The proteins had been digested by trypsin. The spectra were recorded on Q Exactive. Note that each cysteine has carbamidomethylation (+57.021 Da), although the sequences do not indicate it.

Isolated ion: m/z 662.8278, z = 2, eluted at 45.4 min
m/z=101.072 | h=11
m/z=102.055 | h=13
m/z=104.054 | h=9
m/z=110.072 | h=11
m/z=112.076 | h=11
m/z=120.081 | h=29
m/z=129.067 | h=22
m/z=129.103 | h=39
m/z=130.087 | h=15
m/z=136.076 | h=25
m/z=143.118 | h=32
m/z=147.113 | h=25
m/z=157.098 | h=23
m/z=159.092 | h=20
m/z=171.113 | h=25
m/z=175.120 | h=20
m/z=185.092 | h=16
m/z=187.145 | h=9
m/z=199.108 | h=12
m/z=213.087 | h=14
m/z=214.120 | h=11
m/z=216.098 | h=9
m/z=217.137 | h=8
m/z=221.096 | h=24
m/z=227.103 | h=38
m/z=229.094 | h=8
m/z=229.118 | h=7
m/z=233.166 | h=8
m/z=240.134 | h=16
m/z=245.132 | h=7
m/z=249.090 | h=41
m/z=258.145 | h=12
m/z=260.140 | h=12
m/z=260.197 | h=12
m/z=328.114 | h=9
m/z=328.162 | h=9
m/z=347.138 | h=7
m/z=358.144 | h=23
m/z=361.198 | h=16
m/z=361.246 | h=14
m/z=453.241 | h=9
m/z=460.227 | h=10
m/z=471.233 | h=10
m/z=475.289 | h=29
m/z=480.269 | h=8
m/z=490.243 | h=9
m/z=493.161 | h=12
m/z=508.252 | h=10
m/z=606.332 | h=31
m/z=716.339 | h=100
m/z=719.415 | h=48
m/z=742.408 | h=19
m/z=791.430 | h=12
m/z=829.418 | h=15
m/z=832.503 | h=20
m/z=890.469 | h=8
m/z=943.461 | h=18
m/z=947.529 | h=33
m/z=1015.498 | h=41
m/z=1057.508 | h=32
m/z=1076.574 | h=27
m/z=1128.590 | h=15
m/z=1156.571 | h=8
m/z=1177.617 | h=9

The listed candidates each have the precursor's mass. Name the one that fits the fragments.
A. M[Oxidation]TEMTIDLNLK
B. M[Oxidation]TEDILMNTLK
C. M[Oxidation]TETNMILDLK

The answer is B. Per candidate, the matched b and y ions number 6 for A, 12 for B and 6 for C.

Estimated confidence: almost certain
Interpreted peaks: y1 at 147.113; y2 at 260.197; y3 at 361.246; y4 at 475.289; y5 at 606.332; y6 at 719.415; y7 at 832.503; y8 at 947.529; y9 at 1076.574; y10 at 1177.617; b2 at 249.090; b4 at 493.161; y1-18 at 129.103; y1-17 at 130.087; b2-64 at 185.092; a2 at 221.096; internal MNT at 347.138; internal LMNT at 460.227; imm(E) at 102.055; imm(M) at 104.054